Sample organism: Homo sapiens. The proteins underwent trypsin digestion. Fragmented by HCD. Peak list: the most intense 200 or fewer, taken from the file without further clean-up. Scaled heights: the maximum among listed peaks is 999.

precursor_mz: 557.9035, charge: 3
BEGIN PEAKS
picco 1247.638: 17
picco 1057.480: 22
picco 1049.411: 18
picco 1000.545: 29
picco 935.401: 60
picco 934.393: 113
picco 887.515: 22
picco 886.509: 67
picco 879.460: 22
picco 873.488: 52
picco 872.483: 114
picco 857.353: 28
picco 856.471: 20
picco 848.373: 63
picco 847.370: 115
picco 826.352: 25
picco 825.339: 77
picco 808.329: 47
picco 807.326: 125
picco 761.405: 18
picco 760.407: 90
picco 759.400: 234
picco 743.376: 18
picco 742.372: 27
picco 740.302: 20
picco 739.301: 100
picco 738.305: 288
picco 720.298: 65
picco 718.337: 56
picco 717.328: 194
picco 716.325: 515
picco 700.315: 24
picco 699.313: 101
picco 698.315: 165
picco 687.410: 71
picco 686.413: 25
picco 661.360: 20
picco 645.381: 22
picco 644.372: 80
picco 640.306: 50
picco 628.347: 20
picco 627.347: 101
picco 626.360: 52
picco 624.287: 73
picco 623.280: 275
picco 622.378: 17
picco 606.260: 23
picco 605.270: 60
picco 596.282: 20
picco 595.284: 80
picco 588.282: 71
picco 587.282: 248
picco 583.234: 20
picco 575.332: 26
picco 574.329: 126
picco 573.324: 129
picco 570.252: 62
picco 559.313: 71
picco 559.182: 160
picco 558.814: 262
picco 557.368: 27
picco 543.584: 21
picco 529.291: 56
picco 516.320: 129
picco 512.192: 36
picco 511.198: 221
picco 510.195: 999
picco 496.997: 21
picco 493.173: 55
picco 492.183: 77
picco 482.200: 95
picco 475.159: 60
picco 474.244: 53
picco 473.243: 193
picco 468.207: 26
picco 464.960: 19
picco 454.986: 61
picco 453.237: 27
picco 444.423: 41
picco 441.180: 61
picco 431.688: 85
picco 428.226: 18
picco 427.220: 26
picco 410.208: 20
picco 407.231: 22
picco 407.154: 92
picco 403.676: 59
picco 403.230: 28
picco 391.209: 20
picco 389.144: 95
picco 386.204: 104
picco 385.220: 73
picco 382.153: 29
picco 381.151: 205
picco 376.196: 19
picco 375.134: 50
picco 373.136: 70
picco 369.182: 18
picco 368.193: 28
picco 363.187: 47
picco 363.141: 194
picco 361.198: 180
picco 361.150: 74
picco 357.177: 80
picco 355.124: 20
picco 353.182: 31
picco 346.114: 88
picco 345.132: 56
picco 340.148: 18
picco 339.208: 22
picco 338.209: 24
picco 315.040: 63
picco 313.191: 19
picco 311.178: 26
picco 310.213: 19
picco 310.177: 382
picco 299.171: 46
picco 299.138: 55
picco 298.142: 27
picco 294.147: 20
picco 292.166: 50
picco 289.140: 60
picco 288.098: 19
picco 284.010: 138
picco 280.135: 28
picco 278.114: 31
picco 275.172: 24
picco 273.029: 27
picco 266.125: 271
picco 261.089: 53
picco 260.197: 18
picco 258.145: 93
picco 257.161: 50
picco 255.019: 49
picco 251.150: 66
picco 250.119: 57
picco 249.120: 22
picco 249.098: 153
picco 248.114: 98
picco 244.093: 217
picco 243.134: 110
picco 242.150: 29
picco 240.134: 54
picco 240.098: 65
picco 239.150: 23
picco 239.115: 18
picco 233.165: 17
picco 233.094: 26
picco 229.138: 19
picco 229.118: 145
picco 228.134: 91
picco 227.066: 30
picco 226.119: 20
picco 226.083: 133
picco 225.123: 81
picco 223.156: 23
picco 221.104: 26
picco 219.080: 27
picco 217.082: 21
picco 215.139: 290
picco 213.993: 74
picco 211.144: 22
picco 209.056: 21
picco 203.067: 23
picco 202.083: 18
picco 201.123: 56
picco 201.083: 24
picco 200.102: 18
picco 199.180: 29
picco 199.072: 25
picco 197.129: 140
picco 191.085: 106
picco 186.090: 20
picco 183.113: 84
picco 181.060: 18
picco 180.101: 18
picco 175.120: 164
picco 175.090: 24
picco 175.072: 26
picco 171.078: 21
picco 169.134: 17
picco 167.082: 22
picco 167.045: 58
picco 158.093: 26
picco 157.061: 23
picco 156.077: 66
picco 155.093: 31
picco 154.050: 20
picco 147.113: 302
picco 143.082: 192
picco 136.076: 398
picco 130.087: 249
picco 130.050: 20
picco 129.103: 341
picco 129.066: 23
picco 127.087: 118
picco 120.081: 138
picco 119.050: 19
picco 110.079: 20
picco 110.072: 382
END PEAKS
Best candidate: HQDELDSMENYYK
How sure: firm, 99%
Lower-ranked matches: none close
Modified residues: none
Chemical formula: C71H102N18O27S
Mass error: +0.3 ppm
Explained intensity: 58%
Taxon: Homo sapiens
Order not shown by the fragments: H1-Q2
Labelled peaks:
y1 147.113
y2 310.177
y3 473.243
y4 587.282
y4++ 294.147
y5 716.325
y6 847.370
y7 934.393
b2 266.125
b3 381.151
b4 510.195
b5 623.280
b6 738.305
b7 825.339
y1-H2O 129.103
y1-NH3 130.087
y2-H2O 292.166
y4-NH3 570.252
y5-H2O 698.315
b2-H2O 248.114
b2-NH3 249.098
b3-H2O 363.141
b4-H2O 492.183
b4-NH3 493.173
b5-H2O 605.270
b6-H2O 720.298
b7-H2O 807.326
a4 482.200
a5 595.284
internal DS-CO 175.072
internal SM-CO 191.085
internal LD-CO 201.123
internal DS 203.067
internal EL-CO 215.139
internal SM 219.080
internal EL-H2O 225.123
internal LD 229.118
internal ME-CO 233.094
internal EL 243.134
internal QD 244.093
internal NY-CO 250.119
internal ME 261.089
internal NY 278.114
internal QDE-H2O 355.124
internal QDE 373.136
internal MEN 375.134
internal ENY-H2O 389.144
internal ENY 407.154
internal NYY 441.180
H immonium 110.072
Y immonium 136.076
b2-H2O 13C 249.120
y2 13C 311.178
b3 13C 382.153
y3 13C 474.244
b4 13C 511.198
y4 13C 588.282
b5 13C 624.287
y5-H2O 13C 699.313
y5-H2O 13C2 700.315
y5 13C 717.328
y5 13C2 718.337
b7-H2O 13C 808.329
y6 13C 848.373
y7 13C 935.401